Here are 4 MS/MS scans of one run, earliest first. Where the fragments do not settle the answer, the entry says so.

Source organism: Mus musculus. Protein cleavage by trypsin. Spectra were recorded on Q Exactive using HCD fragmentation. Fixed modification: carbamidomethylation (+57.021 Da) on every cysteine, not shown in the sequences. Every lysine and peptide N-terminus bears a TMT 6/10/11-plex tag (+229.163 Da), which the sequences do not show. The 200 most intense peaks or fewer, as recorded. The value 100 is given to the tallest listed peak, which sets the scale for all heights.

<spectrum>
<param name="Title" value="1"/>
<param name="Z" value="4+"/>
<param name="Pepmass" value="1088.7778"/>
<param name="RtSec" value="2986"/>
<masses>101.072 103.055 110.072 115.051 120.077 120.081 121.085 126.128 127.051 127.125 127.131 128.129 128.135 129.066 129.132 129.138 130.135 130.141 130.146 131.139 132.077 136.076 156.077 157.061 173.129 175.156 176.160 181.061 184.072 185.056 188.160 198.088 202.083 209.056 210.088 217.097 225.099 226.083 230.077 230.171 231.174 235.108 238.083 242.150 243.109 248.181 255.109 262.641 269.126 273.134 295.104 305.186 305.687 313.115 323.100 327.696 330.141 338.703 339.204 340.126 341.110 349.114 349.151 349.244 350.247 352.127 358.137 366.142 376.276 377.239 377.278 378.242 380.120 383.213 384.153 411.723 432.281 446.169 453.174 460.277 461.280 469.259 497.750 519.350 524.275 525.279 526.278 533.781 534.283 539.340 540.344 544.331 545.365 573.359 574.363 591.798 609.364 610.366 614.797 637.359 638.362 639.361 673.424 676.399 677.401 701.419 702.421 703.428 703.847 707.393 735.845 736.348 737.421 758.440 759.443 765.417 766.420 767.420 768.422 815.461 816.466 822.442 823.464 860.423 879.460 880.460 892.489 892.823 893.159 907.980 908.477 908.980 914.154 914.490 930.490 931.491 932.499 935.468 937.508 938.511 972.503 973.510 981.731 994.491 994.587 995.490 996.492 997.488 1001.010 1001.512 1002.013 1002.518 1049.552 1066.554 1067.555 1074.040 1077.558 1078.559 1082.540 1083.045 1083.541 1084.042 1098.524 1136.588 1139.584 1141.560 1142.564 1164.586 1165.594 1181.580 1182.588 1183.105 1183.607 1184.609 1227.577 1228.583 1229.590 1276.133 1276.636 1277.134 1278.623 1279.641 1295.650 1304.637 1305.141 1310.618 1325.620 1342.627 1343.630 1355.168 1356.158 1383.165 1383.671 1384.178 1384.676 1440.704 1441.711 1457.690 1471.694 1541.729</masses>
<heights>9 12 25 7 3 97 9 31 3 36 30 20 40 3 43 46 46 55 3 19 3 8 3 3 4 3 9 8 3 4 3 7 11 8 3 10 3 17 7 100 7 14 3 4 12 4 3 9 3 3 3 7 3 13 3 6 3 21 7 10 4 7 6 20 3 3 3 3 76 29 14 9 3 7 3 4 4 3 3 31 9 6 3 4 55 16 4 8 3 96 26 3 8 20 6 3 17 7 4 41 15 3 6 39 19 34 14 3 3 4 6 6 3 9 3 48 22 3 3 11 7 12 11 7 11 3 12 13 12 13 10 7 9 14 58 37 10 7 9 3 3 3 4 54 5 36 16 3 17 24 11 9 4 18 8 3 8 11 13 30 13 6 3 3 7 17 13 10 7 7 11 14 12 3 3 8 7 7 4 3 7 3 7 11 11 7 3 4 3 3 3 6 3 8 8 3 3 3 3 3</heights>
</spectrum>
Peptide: FM(ox)IQGGDFSNQNGTGGESIYGEKFEDENFHYK picked at isotope +3
Certainty: 0.90
Next best: FM(ox)IQGGDFSNQN(deam)GTGGESIYGEKFEDENFHYK picked at isotope +2 [0.05]
Chemical formula: C185[13C]12H285N44[15N]3O62S
Matched intensity: 81%
Measured neutral mass: 4351.082 Da (M+3 peak)
Peak annotations (first sequence): immonium Q 101.072, immonium H 110.072, GG internal 115.051, immonium F 120.081, immonium F M+1 121.085, tag reporter 126.128, tag reporter 127.125, tag reporter 127.131, tag reporter 128.129, tag reporter 128.135, tag reporter 129.132, tag reporter 129.138, tag reporter 130.135, tag reporter 130.141, tag reporter 130.146, tag reporter 131.139, immonium Y 136.076, SN-H2O internal 184.072, SN internal 202.083, FS-H2O internal 217.097, GGD internal 230.077, tag ion 230.171, tag ion M+1 231.174, FS internal 235.108, IQ internal 242.150, NQ internal 243.109, SNQ internal 330.141, y3++ 338.703, y3++ M+1 339.204, FSN internal 349.151, a1 349.244, a1 M+1 350.247, QGGD internal 358.137, y1 376.276, b1 377.239, y1 M+1 377.278, b1 M+1 378.242, b2-CH4SO 460.277, b2-CH4SO M+1 461.280, y5++ 469.259, b2 524.275, b2 M+1 525.279, b2 M+2 526.278, y6++ 533.781, y6++ M+1 534.283, y2 539.340, y2 M+1 540.344, GEK internal 544.331, b3-CH4SO 573.359, b3-CH4SO M+1 574.363, a3 609.364, a3 M+1 610.366, b3 637.359, b3 M+1 638.362, b3 M+2 639.361, y3 676.399, y3 M+1 677.401, b4-CH4SO 701.419, b4-CH4SO M+1 702.421, b4-CH4SO M+2 703.428, YGEK internal 707.393, a4 737.421, b5-CH4SO 758.440, b5-CH4SO M+1 759.443, b4 765.417, b4 M+1 766.420, b4 M+2 767.420, b4 M+3 768.422, b6-CH4SO 815.461, b6-CH4SO M+1 816.466, b5 822.442, y4 823.464, b6 879.460, b6 M+1 880.460, y10++ 907.980, y10++ M+1 908.477, y10++ M+2 908.980, b7-CH4SO 930.490, b7-CH4SO M+1 931.491, b7-CH4SO M+2 932.499, y5 937.508, y5 M+1 938.511, y11++ 972.503, b7 994.491, b7 M+1 995.490, b7 M+2 996.492, b7 M+3 997.488, y12++ 1001.010, y12++ M+1 1001.512, y12++ M+2 1002.013, y12++ M+3 1002.518, y6 1066.554, y6 M+1 1067.555, b8-CH4SO 1077.558, b8-CH4SO M+1 1078.559, y13++ 1082.540, y13++ M+1 1083.045, y13++ M+2 1083.541, y13++ M+3 1084.042, b8 1141.560, b8 M+1 1142.564, b9-CH4SO 1164.586, b9-CH4SO M+1 1165.594, y7 1181.580, y7 M+1 1182.588, b9 1228.583, b9 M+1 1229.590, y8 1310.618, b10 1342.627, b10 M+1 1343.630, y9 1457.690

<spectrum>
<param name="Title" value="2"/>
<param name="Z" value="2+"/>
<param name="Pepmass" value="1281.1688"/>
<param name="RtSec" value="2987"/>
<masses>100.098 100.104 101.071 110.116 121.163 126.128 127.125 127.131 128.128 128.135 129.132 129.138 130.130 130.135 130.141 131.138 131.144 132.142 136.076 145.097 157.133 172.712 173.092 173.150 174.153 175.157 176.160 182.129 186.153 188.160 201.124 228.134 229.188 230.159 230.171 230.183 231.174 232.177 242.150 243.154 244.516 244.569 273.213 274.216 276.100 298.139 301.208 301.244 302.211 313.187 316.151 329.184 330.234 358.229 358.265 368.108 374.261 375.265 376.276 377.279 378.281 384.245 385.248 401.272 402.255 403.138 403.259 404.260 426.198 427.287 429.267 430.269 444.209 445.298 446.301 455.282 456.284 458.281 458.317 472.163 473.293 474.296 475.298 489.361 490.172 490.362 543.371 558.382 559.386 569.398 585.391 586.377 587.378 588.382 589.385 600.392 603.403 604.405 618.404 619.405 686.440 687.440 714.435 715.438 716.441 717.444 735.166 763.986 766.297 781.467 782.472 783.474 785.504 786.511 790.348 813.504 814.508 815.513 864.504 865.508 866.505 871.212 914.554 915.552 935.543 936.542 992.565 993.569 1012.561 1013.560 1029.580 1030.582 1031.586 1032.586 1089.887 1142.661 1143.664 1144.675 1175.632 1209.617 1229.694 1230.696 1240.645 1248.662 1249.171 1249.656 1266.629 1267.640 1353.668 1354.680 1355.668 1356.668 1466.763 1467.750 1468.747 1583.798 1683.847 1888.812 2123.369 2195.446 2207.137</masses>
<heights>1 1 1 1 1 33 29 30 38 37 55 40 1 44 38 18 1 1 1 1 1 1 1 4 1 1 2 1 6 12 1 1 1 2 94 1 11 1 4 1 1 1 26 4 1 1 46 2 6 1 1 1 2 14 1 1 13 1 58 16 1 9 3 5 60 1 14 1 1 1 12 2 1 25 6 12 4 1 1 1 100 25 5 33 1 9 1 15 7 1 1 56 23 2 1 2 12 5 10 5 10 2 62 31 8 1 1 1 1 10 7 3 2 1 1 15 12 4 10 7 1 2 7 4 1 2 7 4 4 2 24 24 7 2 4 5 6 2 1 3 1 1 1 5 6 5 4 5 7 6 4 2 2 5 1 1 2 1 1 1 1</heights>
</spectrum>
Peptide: ATAIQVTDISGGCGAM(ox)YEIK picked at isotope +2
Certainty: 0.99
Chemical formula: C104[13C]8H185N25[15N]2O36S2
Matched intensity: 90%
Measured neutral mass: 2560.323 Da (M+2 peak)
Peak annotations: immonium Q 101.071, tag reporter 126.128, tag reporter 127.125, tag reporter 127.131, tag reporter 128.128, tag reporter 128.135, tag reporter 129.132, tag reporter 129.138, tag reporter 130.130, tag reporter 130.135, tag reporter 130.141, tag reporter 131.138, tag reporter 131.144, tag reporter M+1 132.142, immonium Y 136.076, TA-CO internal 145.097, TA internal 173.092, VT internal 201.124, QV internal 228.134, tag ion 230.171, tag ion M+1 231.174, tag ion M+2 232.177, IQ internal 242.150, IQ internal M+1 243.154, a1 273.213, a1 M+1 274.216, GAM(ox) internal 276.100, VTD-H2O internal 298.139, b1 301.208, b1 M+1 302.211, AIQ internal 313.187, VTD internal 316.151, QVT internal 329.184, y1-H2O 358.265, a2 374.261, a2 M+1 375.265, y1 376.276, y1 M+1 377.279, y1 M+2 378.281, b2-H2O 384.245, b2-H2O M+1 385.248, b2 402.255, b2 M+1 403.259, b2 M+2 404.260, QVTD internal 444.209, a3 445.298, a3 M+1 446.301, b3-H2O 455.282, b3-H2O M+1 456.284, b3 473.293, b3 M+1 474.296, b3 M+2 475.298, y2 489.361, y2 M+1 490.362, a4 558.382, a4 M+1 559.386, b4 586.377, b4 M+1 587.378, b4 M+2 588.382, b4 M+3 589.385, y3-H2O 600.392, y3 618.404, y3 M+1 619.405, a5 686.440, a5 M+1 687.440, b5 714.435, b5 M+1 715.438, b5 M+2 716.441, b5 M+3 717.444, y4 781.467, y4 M+1 782.472, y4 M+2 783.474, a6 785.504, a6 M+1 786.511, b6 813.504, b6 M+1 814.508, b6 M+2 815.513, y5-CH4SO 864.504, y5-CH4SO M+1 865.508, y5-CH4SO M+2 866.505, b7 914.554, b7 M+1 915.552, y6-CH4SO 935.543, y6-CH4SO M+1 936.542, y7-CH4SO 992.565, y7-CH4SO M+1 993.569, b8-NH3 1012.561, b8-NH3 M+1 1013.560, b8 1029.580, b8 M+1 1030.582, b8 M+2 1031.586, b8 M+3 1032.586, b9 1142.661, b9 M+1 1143.664, b9 M+2 1144.675, y9-CH4SO 1209.617, b10 1229.694, b10 M+1 1230.696, y10-CH4SO 1266.629, y10-CH4SO M+1 1267.640, y11-CH4SO 1353.668, y11-CH4SO M+1 1354.680

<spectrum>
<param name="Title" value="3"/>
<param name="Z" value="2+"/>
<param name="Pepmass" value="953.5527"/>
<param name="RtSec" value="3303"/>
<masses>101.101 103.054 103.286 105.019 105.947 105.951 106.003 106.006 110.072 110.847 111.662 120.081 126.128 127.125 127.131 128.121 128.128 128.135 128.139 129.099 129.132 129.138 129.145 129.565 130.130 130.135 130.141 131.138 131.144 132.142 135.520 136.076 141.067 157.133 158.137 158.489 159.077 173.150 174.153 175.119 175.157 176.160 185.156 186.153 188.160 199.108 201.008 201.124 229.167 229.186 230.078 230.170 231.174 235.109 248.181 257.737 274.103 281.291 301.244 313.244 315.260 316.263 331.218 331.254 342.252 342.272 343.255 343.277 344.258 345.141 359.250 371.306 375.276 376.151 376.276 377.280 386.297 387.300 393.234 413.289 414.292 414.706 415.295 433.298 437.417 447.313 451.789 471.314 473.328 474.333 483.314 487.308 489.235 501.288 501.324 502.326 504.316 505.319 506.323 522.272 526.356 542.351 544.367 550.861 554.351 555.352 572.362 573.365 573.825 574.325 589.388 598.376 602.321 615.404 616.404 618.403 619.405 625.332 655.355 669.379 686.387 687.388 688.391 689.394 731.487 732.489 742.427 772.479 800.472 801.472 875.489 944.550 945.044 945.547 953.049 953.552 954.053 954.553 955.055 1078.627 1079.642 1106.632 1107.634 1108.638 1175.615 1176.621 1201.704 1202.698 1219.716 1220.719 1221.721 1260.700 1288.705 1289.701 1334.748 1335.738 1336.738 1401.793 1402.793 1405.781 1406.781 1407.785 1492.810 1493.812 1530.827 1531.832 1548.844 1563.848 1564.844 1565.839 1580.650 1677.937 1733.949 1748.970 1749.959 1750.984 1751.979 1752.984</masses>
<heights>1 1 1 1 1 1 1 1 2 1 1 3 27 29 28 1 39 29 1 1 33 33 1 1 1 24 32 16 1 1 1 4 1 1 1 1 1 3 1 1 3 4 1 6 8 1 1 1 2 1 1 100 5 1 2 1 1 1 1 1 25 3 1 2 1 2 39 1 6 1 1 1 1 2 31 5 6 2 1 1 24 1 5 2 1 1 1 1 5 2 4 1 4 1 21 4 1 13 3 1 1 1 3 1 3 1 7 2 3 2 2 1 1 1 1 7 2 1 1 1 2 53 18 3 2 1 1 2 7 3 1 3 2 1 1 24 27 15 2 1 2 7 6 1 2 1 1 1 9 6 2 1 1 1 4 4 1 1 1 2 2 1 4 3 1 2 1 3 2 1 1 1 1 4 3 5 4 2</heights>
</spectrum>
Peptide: LASADIE(-h2o)TYLLEK
Certainty: 0.50
Next best: LASADIET(-h2o)YLLEK [0.40]
Measured neutral mass: 1905.091 Da
Peak annotations (first sequence): tag reporter 126.128, tag reporter 127.125, tag reporter 127.131, tag reporter 128.121, tag reporter 128.128, tag reporter 128.135, tag reporter 128.139, tag reporter 129.132, tag reporter 129.138, tag reporter 129.145, tag reporter 130.130, tag reporter 130.135, tag reporter 130.141, tag reporter 131.138, tag reporter 131.144, tag reporter M+1 132.142, immonium Y 136.076, AS-H2O internal 141.067, AS internal 159.077, tag ion 230.170, tag ion M+1 231.174, SAD internal 274.103, a1 315.260, a1 M+1 316.263, b1 343.255, b1 M+1 344.258, ASAD internal 345.141, y1-NH3 359.250, E(-h2o)TY internal 376.151, y1 376.276, y1 M+1 377.280, a2 386.297, a2 M+1 387.300, b2 414.292, b2 M+1 415.295, a3 473.328, a3 M+1 474.333, b3-H2O 483.314, y2-H2O 487.308, IE(-h2o)TY internal 489.235, b3 501.324, b3 M+1 502.326, y2 505.319, y2 M+1 506.323, a4 544.367, b4-H2O 554.351, b4-H2O M+1 555.352, b4 572.362, b4 M+1 573.365, y3 618.403, y3 M+1 619.405, b5-H2O 669.379, b5 687.388, b5 M+1 688.391, b5 M+2 689.394, y4 731.487, y4 M+1 732.489, a6 772.479, b6 800.472, b6 M+1 801.472, precursor-H2O++ 944.550, precursor-H2O++ M+1 945.044, precursor-H2O++ M+2 945.547, precursor++ 953.552, precursor++ M+1 954.053, precursor++ M+2 954.553, precursor++ M+3 955.055, y7 1106.632, y7 M+1 1107.634, y7 M+2 1108.638, b9 1175.615, b9 M+1 1176.621, y8-H2O 1201.704, y8-NH3 1202.698, y8 1219.716, y8 M+1 1220.719, y8 M+2 1221.721, a10 1260.700, b10 1288.705, b10 M+1 1289.701, y9 1334.748, b11 1401.793, b11 M+1 1402.793, y10 1405.781, y10 M+1 1406.781, y10 M+2 1407.785, y11 1492.810, y11 M+1 1493.812, b12 1530.827, b12 M+1 1531.832, y12 1563.848, y12 M+1 1564.844, y12 M+2 1565.839

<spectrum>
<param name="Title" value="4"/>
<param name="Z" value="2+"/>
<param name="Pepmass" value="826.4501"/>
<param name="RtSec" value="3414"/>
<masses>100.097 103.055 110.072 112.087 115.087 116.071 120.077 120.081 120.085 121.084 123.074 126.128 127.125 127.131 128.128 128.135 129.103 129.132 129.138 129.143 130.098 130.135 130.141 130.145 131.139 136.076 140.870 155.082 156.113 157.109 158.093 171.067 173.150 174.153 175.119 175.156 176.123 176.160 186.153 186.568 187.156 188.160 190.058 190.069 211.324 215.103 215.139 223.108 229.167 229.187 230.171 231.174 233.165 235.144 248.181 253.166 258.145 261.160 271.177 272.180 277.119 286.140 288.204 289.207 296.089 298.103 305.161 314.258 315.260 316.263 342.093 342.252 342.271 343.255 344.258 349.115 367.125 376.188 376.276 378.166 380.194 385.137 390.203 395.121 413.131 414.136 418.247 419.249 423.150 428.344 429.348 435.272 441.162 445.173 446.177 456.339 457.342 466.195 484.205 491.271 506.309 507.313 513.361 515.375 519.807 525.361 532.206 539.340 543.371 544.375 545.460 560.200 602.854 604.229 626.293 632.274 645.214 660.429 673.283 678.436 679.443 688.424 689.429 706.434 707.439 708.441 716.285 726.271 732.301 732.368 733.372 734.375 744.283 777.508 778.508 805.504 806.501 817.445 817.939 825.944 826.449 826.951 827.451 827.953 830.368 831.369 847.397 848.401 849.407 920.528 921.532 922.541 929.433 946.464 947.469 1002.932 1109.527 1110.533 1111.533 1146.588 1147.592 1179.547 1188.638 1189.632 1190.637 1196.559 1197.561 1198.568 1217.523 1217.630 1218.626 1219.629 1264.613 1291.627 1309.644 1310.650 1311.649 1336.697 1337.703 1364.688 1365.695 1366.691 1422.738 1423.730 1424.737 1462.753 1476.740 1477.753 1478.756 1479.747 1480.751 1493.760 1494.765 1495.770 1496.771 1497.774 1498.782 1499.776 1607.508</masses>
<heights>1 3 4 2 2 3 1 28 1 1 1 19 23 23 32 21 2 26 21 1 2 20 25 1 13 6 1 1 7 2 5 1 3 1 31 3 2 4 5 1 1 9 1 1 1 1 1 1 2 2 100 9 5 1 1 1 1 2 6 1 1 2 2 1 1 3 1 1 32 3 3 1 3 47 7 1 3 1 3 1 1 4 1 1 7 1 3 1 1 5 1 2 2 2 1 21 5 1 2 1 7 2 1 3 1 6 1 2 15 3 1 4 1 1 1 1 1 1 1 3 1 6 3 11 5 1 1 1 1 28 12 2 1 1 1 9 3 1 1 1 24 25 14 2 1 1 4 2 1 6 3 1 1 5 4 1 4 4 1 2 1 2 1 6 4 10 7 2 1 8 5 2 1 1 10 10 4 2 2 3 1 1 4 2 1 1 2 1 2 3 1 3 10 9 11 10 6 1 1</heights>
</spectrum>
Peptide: LLSYVDD(-h2o)EAFIR
Certainty: 0.80
Next best: LLSYVDDE(-h2o)AFIR [0.10]
Measured neutral mass: 1650.886 Da
Peak annotations (first sequence): immonium R-NH3 112.087, immonium F 120.081, immonium F M+1 121.084, tag reporter 126.128, tag reporter 127.125, tag reporter 127.131, tag reporter 128.128, tag reporter 128.135, tag reporter 129.132, tag reporter 129.138, tag reporter 129.143, tag reporter 130.135, tag reporter 130.141, tag reporter 130.145, tag reporter 131.139, immonium Y 136.076, y1-H2O 157.109, y1-NH3 158.093, y1 175.119, y1 M+1 176.123, VD internal 215.103, tag ion 230.171, tag ion M+1 231.174, FI-CO internal 233.165, FI internal 261.160, y2-NH3 271.177, y2-NH3 M+1 272.180, y2 288.204, y2 M+1 289.207, D(-h2o)EA internal 298.103, a1 315.260, a1 M+1 316.263, DD(-h2o)E internal 342.093, b1 343.255, b1 M+1 344.258, YVD internal 378.166, DD(-h2o)EA internal 413.131, DD(-h2o)EA internal M+1 414.136, y3-NH3 418.247, y3-NH3 M+1 419.249, a2 428.344, a2 M+1 429.348, y3 435.272, VDD(-h2o)E internal 441.162, D(-h2o)EAF internal 445.173, D(-h2o)EAF internal M+1 446.177, b2 456.339, b2 M+1 457.342, y4 506.309, y4 M+1 507.313, a3 515.375, b3-H2O 525.361, b3 543.371, b3 M+1 544.375, a4 678.436, a4 M+1 679.443, b4-H2O 688.424, b4-H2O M+1 689.429, b4 706.434, b4 M+1 707.439, b4 M+2 708.441, y6 732.368, y6 M+1 733.372, y6 M+2 734.375, a5 777.508, a5 M+1 778.508, b5 805.504, b5 M+1 806.501, precursor-H2O++ 817.445, precursor++ 826.449, precursor++ M+1 826.951, precursor++ M+2 827.451, precursor++ M+3 827.953, y7-NH3 830.368, y7-NH3 M+1 831.369, y7 847.397, y7 M+1 848.401, y7 M+2 849.407, b6 920.528, b6 M+1 921.532, b6 M+2 922.541, y8-NH3 929.433, y8 946.464, y8 M+1 947.469, y9 1109.527, y9 M+1 1110.533, y9 M+2 1111.533, b8 1146.588, b8 M+1 1147.592, a9 1189.632, a9 M+1 1190.637, y10 1196.559, y10 M+1 1197.561, y10 M+2 1198.568, b9 1217.630, b9 M+1 1218.626, b9 M+2 1219.629, y11-H2O 1291.627, y11 1309.644, y11 M+1 1310.650, y11 M+2 1311.649, a10 1336.697, a10 M+1 1337.703, b10 1364.688, b10 M+1 1365.695, b10 M+2 1366.691